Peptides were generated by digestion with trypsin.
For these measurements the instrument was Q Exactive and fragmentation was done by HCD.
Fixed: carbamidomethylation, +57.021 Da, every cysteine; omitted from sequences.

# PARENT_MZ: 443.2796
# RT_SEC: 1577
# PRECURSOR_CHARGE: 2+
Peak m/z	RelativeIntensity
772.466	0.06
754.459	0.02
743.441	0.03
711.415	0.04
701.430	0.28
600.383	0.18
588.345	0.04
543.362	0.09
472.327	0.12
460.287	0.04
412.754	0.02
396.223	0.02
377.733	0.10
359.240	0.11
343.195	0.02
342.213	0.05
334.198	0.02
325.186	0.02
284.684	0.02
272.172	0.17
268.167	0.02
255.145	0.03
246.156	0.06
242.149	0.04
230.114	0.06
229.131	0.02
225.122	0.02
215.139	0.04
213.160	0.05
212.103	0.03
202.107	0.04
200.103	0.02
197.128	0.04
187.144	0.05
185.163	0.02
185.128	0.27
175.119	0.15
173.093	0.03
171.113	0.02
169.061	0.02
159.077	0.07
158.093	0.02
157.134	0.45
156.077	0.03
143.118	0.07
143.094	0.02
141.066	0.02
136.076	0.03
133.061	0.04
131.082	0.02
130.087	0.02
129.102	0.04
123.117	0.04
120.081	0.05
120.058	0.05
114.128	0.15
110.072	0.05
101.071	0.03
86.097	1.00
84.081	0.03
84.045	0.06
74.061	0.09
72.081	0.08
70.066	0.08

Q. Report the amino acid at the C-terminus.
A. Arginine (R).

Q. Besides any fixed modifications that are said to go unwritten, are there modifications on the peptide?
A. No modifications to list.

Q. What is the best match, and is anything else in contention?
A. LATGALLAR
Reliability: almost certain
Close rivals: none found

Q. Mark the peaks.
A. 86.097 = immonium L/I; 157.134 = a2; 701.430 = y7; 185.128 = b2; 600.383 = y6; 175.119 = y1; 472.327 = y4; 359.240 = y3; 377.733 = y8-H2O++; 74.061 = immonium T; 543.362 = y5; 159.077 = int. TG; 246.156 = y2; 772.466 = y8; 230.114 = int. ATG; 342.213 = y3-NH3; 242.149 = int. GAL; 212.103 = int. ATG-H2O; 173.093 = int. AT; 268.167 = b3-H2O; 158.093 = y1-NH3; 325.186 = b4-H2O; 229.131 = y2-NH3; 396.223 = b5-H2O; 343.195 = b4; 754.459 = y8-H2O; 141.066 = int. TG-H2O; 131.082 = int. TG-CO